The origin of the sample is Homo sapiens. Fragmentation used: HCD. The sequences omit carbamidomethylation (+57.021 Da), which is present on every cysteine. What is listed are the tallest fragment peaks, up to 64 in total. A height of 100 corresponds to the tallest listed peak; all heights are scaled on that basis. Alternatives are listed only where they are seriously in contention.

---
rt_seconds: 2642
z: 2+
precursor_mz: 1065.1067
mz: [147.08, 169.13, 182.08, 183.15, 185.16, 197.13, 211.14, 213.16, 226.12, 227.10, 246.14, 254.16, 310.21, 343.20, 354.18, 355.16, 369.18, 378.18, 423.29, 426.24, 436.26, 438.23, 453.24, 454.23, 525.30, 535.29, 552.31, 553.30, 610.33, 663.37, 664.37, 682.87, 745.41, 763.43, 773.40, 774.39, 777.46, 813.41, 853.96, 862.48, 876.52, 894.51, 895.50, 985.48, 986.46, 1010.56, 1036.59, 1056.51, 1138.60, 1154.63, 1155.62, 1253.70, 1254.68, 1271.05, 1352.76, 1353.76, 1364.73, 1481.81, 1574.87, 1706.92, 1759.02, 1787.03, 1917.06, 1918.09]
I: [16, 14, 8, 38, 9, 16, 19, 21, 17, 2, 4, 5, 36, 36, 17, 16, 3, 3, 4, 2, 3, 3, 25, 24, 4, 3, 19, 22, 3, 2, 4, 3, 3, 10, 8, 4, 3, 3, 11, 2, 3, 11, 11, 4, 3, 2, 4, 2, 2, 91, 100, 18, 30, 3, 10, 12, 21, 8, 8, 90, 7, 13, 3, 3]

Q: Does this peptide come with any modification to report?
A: Yes, specifically deamidation on Q7.

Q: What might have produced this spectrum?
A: VLPIPQQ[+0.9840]VVPYPQRAVPVQ - highly likely

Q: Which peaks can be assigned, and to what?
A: {"147.08": "y1+", "169.13": "int VP-CO", "183.15": "int LP-CO", "185.16": "a2+", "197.13": "int VP", "211.14": "int LP", "213.16": "b2+", "226.12": "int PQ", "246.14": "y2+", "310.21": "b3+", "343.20": "y3+", "355.16": "int PQQ[+0.9840]", "423.29": "b4+", "436.26": "int PIPQ", "454.23": "int PQQ[+0.9840]V", "553.30": "int PQQ[+0.9840]VV", "777.46": "b7+", "853.96": "y15++", "876.52": "b8+", "894.51": "y8+", "1154.63": "y10+", "1253.70": "y11+", "1352.76": "y12+", "1353.76": "y12+ isotope", "1481.81": "y13+", "1706.92": "y15+", "1759.02": "a16+", "1787.03": "b16+", "1917.06": "y17+"}

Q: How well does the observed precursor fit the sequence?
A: Theoretical m/z 1065.1095; mass error -2.6 ppm.

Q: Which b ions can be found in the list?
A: b2, b3, b4, b7, b8 and b16.